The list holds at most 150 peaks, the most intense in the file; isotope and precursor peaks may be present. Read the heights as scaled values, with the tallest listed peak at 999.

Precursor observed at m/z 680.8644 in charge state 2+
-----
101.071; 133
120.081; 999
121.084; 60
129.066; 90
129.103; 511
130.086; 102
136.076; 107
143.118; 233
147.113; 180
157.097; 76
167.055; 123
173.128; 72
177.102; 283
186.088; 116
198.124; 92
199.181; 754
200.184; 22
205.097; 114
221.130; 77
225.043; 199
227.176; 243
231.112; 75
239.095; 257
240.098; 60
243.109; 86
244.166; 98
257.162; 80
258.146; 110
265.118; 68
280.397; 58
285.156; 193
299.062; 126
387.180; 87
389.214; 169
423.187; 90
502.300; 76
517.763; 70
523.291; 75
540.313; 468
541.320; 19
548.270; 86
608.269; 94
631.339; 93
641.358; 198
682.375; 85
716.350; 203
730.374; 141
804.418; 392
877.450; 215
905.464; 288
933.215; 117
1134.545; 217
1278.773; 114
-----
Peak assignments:
147.113 y_1 +K
389.214 y_3 +NQ
502.300 y_4 +L
730.374 y_6 +NN
877.450 y_7 +F
1134.545 y_9 +EQ
227.176 b_2 +II
631.339 b_5 +EQF
129.103 y_1-H2O
130.086 y_1-NH3
257.162 y_2-H2O
258.146 y_2-NH3
199.181 a_2
101.071 Imm-Q
120.081 Imm-F
121.084 Imm-F isotope
200.184 a_2 isotope
Proposed peptides: {"IIEQFNNLNQK": "99%"}
Chemical formula: C60H97N17O19 | Backbone bonds with an ion: 6 of 10 | Neutral mass: 1359.714 Da | Residues whose order the peaks leave open: E3-Q4, N9-Q10

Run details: The analysed material came from Candida albicans. The study develops mass spectrometry and bioinformatics pipelines to detect low-level amino acid misincorporation across the Candida albicans proteome. It compares a wild-type strain with an engineered strain that misincorporates leucine at high levels at CUG codons. Each lysate was split into 8 gel fractions, and the fractions were reinjected using exclusion lists. Sample details: strain: T0; genotype: wild type; material: cells; medium: YPD; time: exponential phase (OD 1.0-1.5). The digestion used trypsin. The peptides were measured on Q Exactive.